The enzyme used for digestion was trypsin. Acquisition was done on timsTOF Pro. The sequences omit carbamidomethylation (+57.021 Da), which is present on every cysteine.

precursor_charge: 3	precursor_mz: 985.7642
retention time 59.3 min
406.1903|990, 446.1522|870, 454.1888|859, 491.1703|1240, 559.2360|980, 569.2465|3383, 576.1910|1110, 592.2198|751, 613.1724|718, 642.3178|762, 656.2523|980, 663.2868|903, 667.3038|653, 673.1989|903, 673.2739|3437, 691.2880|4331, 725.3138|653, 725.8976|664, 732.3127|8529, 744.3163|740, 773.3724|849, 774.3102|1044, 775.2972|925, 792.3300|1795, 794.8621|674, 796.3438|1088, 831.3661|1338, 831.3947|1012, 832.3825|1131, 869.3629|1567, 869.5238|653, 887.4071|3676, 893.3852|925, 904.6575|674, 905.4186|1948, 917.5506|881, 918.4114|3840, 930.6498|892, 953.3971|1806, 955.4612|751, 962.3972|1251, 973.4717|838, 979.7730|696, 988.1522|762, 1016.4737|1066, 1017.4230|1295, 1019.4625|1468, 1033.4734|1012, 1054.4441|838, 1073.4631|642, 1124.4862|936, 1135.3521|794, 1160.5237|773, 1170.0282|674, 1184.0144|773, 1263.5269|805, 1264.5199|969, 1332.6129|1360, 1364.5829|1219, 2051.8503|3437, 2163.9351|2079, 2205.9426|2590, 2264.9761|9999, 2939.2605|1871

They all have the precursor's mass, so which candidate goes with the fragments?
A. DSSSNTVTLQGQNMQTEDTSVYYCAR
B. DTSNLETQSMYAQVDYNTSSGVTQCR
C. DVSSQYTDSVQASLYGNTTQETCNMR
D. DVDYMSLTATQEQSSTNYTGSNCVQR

A, peptide DSSSNTVTLQGQNMQTEDTSVYYCAR. Ion matches (b and y): 18 for A, 0 for B, 0 for C and 0 for D.

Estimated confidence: 99%
Fragment assignments: y3 (406.1903) | b5 (491.1703) | y9-NH3^2 (559.2360) | y4 (569.2465) | b6 (592.2198) | b7-H2O (673.2739) | b7 (691.2880) | y5 (732.3127) | b8-NH3 (775.2972) | b8 (792.3300) | y6 (831.3947) | y14^2 (869.3629) | b9-H2O (887.4071) | b9 (905.4186) | y7 (918.4114) | y16-NH3^2 (953.3971) | parent-H2O^3 (979.7730) | y17-NH3^2 (1017.4230) | y8 (1019.4625) | b10 (1033.4734) | b11-NH3 (1073.4631) | y19-NH3^2 (1124.4862) | y10 (1263.5269) | y10 M+1 (1264.5199) | b13 (1332.6129) | y11 (1364.5829) | y18 (2163.9351) | b21-H2O (2205.9426) | y19 (2264.9761)